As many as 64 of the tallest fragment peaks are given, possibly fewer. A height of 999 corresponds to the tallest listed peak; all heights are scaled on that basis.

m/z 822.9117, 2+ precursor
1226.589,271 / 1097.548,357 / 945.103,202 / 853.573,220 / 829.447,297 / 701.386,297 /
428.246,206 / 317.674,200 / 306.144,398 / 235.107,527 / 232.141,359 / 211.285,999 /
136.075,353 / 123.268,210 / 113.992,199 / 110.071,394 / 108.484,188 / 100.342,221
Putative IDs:
#1 YAALEMHQGALVEGR: almost certain
Formula: C71H113N21O22S; Monoisotopic mass: 1643.8090 Da; Explained intensity: 55%; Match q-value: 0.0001
Labelled peaks:
1226.589,271 "y11" / 1097.548,357 "y10" / 945.103,202 "none" / 853.573,220 "none" / 829.447,297 "y8" / 701.386,297 "y7" /
428.246,206 "none" / 317.674,200 "none" / 306.144,398 "b3" / 235.107,527 "b2" / 232.141,359 "y2" / 211.285,999 "none" /
136.075,353 "imm Y" / 123.268,210 "none" / 113.992,199 "none" / 110.071,394 "imm H" / 108.484,188 "none" / 100.342,221 "none"

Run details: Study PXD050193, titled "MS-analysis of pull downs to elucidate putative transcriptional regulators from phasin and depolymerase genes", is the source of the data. Species of origin: Cupriavidus necator H16. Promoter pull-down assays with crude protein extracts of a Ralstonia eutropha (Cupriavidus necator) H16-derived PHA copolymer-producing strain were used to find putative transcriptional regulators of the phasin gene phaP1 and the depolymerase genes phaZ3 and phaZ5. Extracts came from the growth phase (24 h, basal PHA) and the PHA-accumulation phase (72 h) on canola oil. Protein cleavage by trypsin. For these measurements the instrument was Q Exactive HF. Peaks come from MaxQuant's processed lists, in which most multiply charged fragments are given as 1+.